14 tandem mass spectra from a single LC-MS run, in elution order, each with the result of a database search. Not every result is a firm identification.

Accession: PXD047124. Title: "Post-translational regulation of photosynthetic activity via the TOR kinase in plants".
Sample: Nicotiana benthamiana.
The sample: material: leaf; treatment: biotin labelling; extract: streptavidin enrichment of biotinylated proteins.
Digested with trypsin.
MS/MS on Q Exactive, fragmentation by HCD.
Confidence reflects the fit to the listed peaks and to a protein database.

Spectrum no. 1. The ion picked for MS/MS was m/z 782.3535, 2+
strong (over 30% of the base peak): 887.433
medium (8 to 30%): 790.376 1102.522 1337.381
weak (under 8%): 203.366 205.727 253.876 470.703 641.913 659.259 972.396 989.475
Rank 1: EASSSNTPGNSSAAAGR
Reliability: possible, 60%
Interpreted peaks:
659.26 → b7-H2O
790.38 → y9
887.43 → y10
1102.52 → y12

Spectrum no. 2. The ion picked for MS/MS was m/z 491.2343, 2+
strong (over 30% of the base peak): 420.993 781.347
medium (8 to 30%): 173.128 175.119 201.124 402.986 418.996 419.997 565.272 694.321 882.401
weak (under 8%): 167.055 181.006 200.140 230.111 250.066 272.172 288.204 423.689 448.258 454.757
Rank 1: VTSEENFR
Reliability: probable, 95%
Chemical formula: C41H64N12O16 | Order not fixed by the main ion series: E5-F7
Interpreted peaks:
173.13 → a2
175.12 → y1
201.12 → b2
565.27 → y4
694.32 → y5
781.35 → y6
882.40 → y7

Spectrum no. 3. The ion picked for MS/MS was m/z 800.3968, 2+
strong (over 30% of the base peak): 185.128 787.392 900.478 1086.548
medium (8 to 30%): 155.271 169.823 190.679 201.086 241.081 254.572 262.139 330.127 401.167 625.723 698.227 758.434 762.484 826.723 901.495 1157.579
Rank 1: IAEEAGELPNQSVDK
Reliability: probable, 90%
Chemical formula: C67H110N18O27 | Order not fixed by the main ion series: I1-A2, G6-E7, P9-V13, D14-K15
Interpreted peaks:
185.13 → b2
201.09 → AE internal
262.14 → y2
330.13 → AEE internal
401.17 → AEEA internal
787.39 → y7
900.48 → y8
1086.55 → y10
1157.58 → y11

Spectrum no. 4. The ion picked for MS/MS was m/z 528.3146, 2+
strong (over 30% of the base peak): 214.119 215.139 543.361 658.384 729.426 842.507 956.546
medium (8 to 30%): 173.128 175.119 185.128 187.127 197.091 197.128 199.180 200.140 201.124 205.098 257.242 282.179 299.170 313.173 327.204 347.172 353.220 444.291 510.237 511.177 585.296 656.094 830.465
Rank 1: VNAIGALELR
Reliability: possible, 55%
Next best: VNIAGALELR [unlikely, 20%]
Interpreted peaks for the leading candidate:
175.12 → y1
197.09 → b2-NH3
214.12 → b2
299.17 → NAI internal
658.38 → y6
842.51 → y8
956.55 → y9

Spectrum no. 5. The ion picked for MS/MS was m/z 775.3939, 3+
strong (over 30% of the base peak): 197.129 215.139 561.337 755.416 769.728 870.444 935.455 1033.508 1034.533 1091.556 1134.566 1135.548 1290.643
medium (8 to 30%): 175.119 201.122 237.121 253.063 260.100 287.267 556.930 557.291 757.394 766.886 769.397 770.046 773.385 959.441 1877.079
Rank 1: unknown

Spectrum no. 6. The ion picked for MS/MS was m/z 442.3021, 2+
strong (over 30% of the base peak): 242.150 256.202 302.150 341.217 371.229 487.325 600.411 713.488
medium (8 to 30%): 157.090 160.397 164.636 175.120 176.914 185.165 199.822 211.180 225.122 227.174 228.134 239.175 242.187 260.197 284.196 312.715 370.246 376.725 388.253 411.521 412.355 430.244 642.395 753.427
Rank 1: not identified

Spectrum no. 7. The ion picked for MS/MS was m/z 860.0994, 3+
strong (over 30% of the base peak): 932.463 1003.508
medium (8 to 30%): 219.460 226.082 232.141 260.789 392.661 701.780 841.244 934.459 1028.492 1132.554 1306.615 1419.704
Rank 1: NGATTVTTVNSILSSEAPTEQAATSK
Reliability: possible, 60%
Interpreted peaks:
226.08 → b3-NH3
932.46 → y9
1003.51 → y10
1028.49 → b11-H2O
1132.55 → y11
1306.62 → y13
1419.70 → y14

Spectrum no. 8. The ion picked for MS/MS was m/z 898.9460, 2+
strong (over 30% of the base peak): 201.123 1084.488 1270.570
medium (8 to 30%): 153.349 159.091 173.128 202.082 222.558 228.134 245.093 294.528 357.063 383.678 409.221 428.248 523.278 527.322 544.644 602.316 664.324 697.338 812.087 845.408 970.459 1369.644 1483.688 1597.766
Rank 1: TVINVWNC[+57.0215]LSSTSSTK
Reliability: confident, 99%
Chemical formula: C76H125N21O27S | Order not fixed by the main ion series: T1-V2, C8-L9, T12-K16
Interpreted peaks:
159.09 → imm. W
173.13 → a2
201.12 → b2
228.13 → IN internal
428.25 → b4
523.28 → y5
527.32 → b5
697.34 → y7
970.46 → y9
1084.49 → y10
1270.57 → y11
1369.64 → y12
1483.69 → y13

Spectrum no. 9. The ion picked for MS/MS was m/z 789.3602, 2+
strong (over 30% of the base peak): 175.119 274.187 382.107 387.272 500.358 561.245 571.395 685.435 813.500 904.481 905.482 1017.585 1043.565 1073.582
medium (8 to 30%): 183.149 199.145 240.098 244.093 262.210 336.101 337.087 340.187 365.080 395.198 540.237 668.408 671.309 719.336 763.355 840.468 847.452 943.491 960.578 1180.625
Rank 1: unidentified

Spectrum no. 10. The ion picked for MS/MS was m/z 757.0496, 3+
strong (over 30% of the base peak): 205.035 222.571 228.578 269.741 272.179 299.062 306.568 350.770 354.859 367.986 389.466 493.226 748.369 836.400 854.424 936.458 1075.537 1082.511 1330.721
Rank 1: none found

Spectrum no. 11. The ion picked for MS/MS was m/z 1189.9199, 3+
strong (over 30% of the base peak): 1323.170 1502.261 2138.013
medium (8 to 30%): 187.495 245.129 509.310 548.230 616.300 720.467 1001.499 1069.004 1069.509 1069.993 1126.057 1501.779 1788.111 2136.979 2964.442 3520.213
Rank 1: ETAYTPFIPQAVLPSSYTASEVDVAADKSPEQR
Reliability: possible, 60%
Interpreted peaks:
245.13 → PF internal
509.31 → PQAVL internal
548.23 → b5-H2O
616.30 → y5
1001.50 → y9
1069.00 → y20 2+
1069.51 → y20 2+ M+1
1323.17 → y25 2+
1501.78 → y28 2+
2136.98 → y20

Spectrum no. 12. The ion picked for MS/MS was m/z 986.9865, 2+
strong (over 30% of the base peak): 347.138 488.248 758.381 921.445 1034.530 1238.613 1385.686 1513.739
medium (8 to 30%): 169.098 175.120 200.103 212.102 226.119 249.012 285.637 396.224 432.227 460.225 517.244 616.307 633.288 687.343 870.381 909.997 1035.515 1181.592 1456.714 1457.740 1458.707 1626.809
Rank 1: AGAM[+15.9949]IGAFGFLYAAQPTDR
Reliability: confident, 99%
Chemical formula: C89H133N23O26S | Order not fixed by the main ion series: A1-A3, P16-D18
Interpreted peaks:
175.12 → y1
200.10 → b3
226.12 → QP internal
347.14 → b4
396.22 → b5-CH4SO
432.23 → a5
460.23 → b5
488.25 → y4
517.24 → b6
616.31 → y5
687.34 → y6
758.38 → y7
921.45 → y8
1034.53 → y9
1181.59 → y10
1238.61 → y11
1385.69 → y12
1456.71 → y13
1513.74 → y14

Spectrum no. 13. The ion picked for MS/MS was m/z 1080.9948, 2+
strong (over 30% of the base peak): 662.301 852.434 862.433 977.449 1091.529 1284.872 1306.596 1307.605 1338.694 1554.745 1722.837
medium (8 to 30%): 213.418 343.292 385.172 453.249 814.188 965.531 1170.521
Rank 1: not identified

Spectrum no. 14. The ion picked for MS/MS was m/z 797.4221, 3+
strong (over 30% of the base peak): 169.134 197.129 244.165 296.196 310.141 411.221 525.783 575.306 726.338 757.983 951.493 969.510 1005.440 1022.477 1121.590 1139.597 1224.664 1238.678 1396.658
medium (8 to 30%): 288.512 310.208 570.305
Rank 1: LKPVM[+15.9949]QALPSC[+57.0215]VVWEFWKR
Reliability: unlikely, 35%
Interpreted peaks:
525.78 → y7 2+
575.31 → y8 2+
951.49 → y6
1396.66 → y10